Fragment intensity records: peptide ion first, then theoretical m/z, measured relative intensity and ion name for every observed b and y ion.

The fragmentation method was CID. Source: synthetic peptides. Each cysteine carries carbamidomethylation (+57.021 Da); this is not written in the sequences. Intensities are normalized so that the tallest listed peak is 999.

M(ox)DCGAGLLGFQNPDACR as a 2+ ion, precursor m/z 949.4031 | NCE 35
peak 1723.687 / 20 "b16", peak 1635.737 / 8 "y15", peak 1563.657 / 38 "b15", peak 1492.620 / 54 "b14", peak 1475.706 / 76 "y14"
peak 1418.685 / 40 "y13", peak 1377.593 / 11 "b13", peak 1347.647 / 243 "y12", peak 1290.626 / 68 "y11", peak 1280.540 / 308 "b12"
peak 1177.542 / 420 "y10", peak 1166.497 / 215 "b11", peak 1064.458 / 999 "y9", peak 1038.438 / 133 "b10", peak 1007.436 / 199 "y8"
peak 891.370 / 59 "b9", peak 875.885 / 16 "y16(2+)", peak 860.368 / 255 "y7", peak 834.348 / 349 "b8", peak 818.372 / 164 "y15(2+)"
peak 738.357 / 4 "y14(2+)", peak 732.309 / 442 "y6", peak 721.264 / 168 "b7", peak 709.846 / 5 "y13(2+)", peak 674.327 / 9 "y12(2+)"
peak 618.266 / 586 "y5", peak 608.180 / 24 "b6", peak 589.275 / 2 "y10(2+)", peak 551.159 / 70 "b5", peak 532.733 / 5 "y9(2+)"
peak 521.214 / 19 "y4", peak 504.222 / 5 "y8(2+)", peak 480.122 / 13 "b4", peak 423.100 / 21 "b3", peak 406.187 / 118 "y3"
peak 335.150 / 54 "y2"

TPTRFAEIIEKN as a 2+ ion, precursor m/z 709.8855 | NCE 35
peak 1286.710 / 38 "b11", peak 1220.663 / 4 "y10", peak 1158.615 / 999 "b10", peak 1119.616 / 5 "y9", peak 1029.573 / 945 "b9"
peak 963.515 / 21 "y8", peak 916.489 / 566 "b8", peak 816.446 / 18 "y7", peak 803.405 / 361 "b7", peak 745.409 / 33 "y6"
peak 674.362 / 116 "b6", peak 659.362 / 22 "y11(2+)", peak 643.859 / 152 "b11(2+)", peak 616.366 / 142 "y5", peak 610.835 / 39 "y10(2+)"
peak 603.325 / 28 "b5", peak 579.811 / 79 "b10(2+)", peak 515.290 / 41 "b9(2+)", peak 503.282 / 127 "y4", peak 482.261 / 2 "y8(2+)"
peak 458.748 / 84 "b8(2+)", peak 456.257 / 37 "b4", peak 402.206 / 15 "b7(2+)", peak 390.198 / 117 "y3", peak 373.208 / 41 "y6(2+)"
peak 300.155 / 1 "b3", peak 261.156 / 117 "y2", peak 199.108 / 3 "b2"

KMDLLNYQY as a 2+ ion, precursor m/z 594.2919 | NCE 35
peak 1059.482 / 2 "y8", peak 1006.503 / 999 "b8", peak 928.441 / 26 "y7", peak 878.444 / 365 "b7", peak 813.414 / 36 "y6"
peak 715.381 / 495 "b6", peak 700.330 / 147 "y5", peak 601.338 / 376 "b5", peak 587.246 / 103 "y4", peak 503.755 / 435 "b8(2+)"
peak 488.254 / 248 "b4", peak 473.203 / 320 "y3", peak 439.726 / 129 "b7(2+)", peak 375.170 / 66 "b3", peak 358.194 / 10 "b6(2+)"
peak 310.140 / 212 "y2", peak 301.173 / 1 "b5(2+)", peak 260.143 / 19 "b2", peak 182.081 / 238 "y1"

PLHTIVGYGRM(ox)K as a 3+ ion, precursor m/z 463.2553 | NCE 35
peak 1040.556 / 5 "y9", peak 939.508 / 12 "y8", peak 938.509 / 1 "b9", peak 881.488 / 3 "b8", peak 826.424 / 28 "y7"
peak 727.356 / 77 "y6", peak 718.425 / 19 "b7", peak 670.334 / 21 "y5", peak 661.403 / 19 "b6", peak 645.853 / 186 "y11(2+)"
peak 621.327 / 31 "b11(2+)", peak 589.311 / 999 "y10(2+)", peak 562.335 / 35 "b5", peak 547.809 / 16 "b10(2+)", peak 520.781 / 251 "y9(2+)"
peak 507.271 / 53 "y4", peak 470.258 / 11 "y8(2+)", peak 450.249 / 17 "y3", peak 449.251 / 39 "b4", peak 413.716 / 86 "y7(2+)"
peak 364.181 / 47 "y6(2+)", peak 359.716 / 7 "b7(2+)", peak 348.203 / 54 "b3", peak 335.671 / 33 "y5(2+)", peak 331.205 / 21 "b6(2+)"
peak 294.148 / 6 "y2", peak 281.671 / 15 "b5(2+)", peak 254.139 / 4 "y4(2+)", peak 225.129 / 2 "b4(2+)", peak 211.144 / 87 "b2"
peak 174.605 / 1 "b3(2+)", peak 147.113 / 7 "y1"